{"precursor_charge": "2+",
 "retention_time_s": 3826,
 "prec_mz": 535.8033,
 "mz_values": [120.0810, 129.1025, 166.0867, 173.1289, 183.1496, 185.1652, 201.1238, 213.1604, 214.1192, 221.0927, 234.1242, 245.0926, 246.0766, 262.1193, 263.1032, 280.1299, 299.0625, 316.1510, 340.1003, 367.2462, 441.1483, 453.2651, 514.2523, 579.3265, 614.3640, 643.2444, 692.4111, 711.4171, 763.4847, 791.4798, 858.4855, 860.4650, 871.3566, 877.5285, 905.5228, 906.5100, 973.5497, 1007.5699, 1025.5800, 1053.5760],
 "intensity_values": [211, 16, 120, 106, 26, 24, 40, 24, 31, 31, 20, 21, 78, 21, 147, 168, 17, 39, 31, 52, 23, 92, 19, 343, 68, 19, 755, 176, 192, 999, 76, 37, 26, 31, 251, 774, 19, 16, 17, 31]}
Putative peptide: PIRPDIVNF
Conf.: secure
PTMs: none | Calculated monoisotopic mass: 1069.5920 Da | Precursor mass error: +0.0 ppm | Share of listed intensity explained: 68% | Backbone bonds with an ion: 7 of 8 | Organism: Homo sapiens | Order not fixed by the main ion series: P4-D5
Peak annotations:
ion	m/z
y1 +F	166.0867
y2 +N	280.1299
y7	860.4650
y8 +I	973.5497
b3 +PIR	367.2462
b5 +PD	579.3265
b6 +I	692.4111
b7 +V	791.4798
b8 +N	905.5228
b8++	453.2651
y2-H2O	262.1193
y2-NH3	263.1032
a2	183.1496
a7	763.4847
a8	877.5285
internal IV-CO	185.1652
internal IV	213.1604
internal VN	214.1192
Imm-F	120.0810

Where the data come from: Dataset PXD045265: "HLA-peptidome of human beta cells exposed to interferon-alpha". The material is from Homo sapiens. Sample conditions: strain: ECN90 beta-cell line; material: pancreatic beta cells; treatment: interferon-alpha; fraction: odd HPLC fractions pool. Which protease was used? None; the peptides were measured undigested. The mass spectrometer used for acquisition was Q Exactive HF.